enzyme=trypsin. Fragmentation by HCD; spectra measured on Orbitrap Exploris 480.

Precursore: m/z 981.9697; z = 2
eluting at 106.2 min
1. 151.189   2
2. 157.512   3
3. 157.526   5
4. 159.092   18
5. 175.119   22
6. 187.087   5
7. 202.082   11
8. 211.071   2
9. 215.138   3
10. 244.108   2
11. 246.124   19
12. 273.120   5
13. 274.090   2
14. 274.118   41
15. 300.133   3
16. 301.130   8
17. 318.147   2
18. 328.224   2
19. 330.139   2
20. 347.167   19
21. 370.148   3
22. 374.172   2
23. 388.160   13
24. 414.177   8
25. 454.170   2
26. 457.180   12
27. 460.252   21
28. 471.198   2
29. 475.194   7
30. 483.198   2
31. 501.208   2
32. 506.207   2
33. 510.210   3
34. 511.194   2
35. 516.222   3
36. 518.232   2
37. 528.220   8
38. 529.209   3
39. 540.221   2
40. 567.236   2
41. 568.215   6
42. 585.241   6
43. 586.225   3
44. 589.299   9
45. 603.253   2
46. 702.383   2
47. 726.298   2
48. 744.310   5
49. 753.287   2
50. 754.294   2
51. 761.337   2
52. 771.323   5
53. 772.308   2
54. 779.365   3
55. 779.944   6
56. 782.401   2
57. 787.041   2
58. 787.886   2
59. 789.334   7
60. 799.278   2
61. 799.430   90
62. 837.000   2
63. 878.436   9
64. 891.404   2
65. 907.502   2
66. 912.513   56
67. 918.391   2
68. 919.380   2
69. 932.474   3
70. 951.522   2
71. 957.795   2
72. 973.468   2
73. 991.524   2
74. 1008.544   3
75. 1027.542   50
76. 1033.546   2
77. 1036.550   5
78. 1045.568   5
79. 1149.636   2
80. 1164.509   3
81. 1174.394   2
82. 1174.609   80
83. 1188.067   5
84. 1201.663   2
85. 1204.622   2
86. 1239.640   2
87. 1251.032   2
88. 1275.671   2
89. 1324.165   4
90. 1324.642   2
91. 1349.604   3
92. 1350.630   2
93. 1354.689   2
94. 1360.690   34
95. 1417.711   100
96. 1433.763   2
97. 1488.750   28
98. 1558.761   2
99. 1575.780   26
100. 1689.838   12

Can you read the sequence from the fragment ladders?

Precursor (2+) at m/z 981.9697: neutral mass 1961.925 Da.

y ions, from the C-terminus, starting at water plus a proton (19.018):
y1 175.119: +156.101 = R
y3 347.167: +172.048 = a gap that could be D + G
y4 460.252: +113.085 = L/I
y5 589.299: +129.047 = E
y6 702.383: +113.084 = L/I
y7 799.430: +97.047 = P
y8 912.513: +113.083 = L/I
y9 1027.542: +115.029 = D
y10 1174.609: +147.067 = F
y11 1360.690: +186.081 = W
y12 1417.711: +57.021 = G
y13 1488.750: +71.039 = A
y14 1575.780: +87.030 = S
y15 1689.838: +114.058 = N
From the final y ion to the full peptide (MH+): 273.09 = a gap that could be S + W

b ladder from the N-terminus, baseline proton = 1.007:
b2 274.118: +273.111 = a gap that could be S + W
b3 388.160: +114.042 = N
b4 475.194: +87.034 = S
b ion 603.253: +128.059 = a gap that could be Q, or A + G
b ion 789.334: +186.081 = W
b ion 1164.509: +375.175 = an unresolved gap

Result: [gap 273.111]NSAGWFDLPLEL[gap 172.048]R, incomplete where a mass is shown. L is written for L/I.

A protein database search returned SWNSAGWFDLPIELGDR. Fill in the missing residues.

273.111: SW, 273.111 by calculation
172.048: GD, 172.048 by calculation
Calculated mass 1961.927 Da; observed 1961.925 Da.

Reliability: 99%
Interpreted peaks: 1417.711 [y12+]; 799.430 [y7+]; 1174.609 [y10+]; 912.513 [y8+]; 1027.542 [y9+]; 274.118 [b2+]; 1360.690 [y11+]; 1488.750 [y13+]; 1575.780 [y14+]; 175.119 [y1+]; 460.252 [y4+]; 347.167 [y3+]; 246.124 [a2+]; 159.092 [imm. W]; 388.160 [b3+]; 1689.838 [y15+]; 457.180 [b4-H2O+]; 202.082 [internal NS]; 589.299 [y5+]; 528.220 [b5-H2O+]; 301.130 [internal WN]; 789.334 [b7+]; 475.194 [b4+]; 585.241 [b6-H2O+]; 273.120 [y2-NH3+]; 771.323 [b7-H2O+]; 529.209 [b5-NH3+]; 370.148 [b3-H2O+]; 586.225 [b6-NH3+]; 1164.509 [b10+]; 702.383 [y6+]; 330.139 [y3-NH3+]; 772.308 [b7-NH3+]; 782.401 [y7-NH3+]; 603.253 [b6+]; 1558.761 [y14-NH3+]; 918.391 [b8-H2O+]; 506.207 [internal GWFD]; 919.380 [b8-NH3+]; 761.337 [a7+]; 244.108 [internal GW]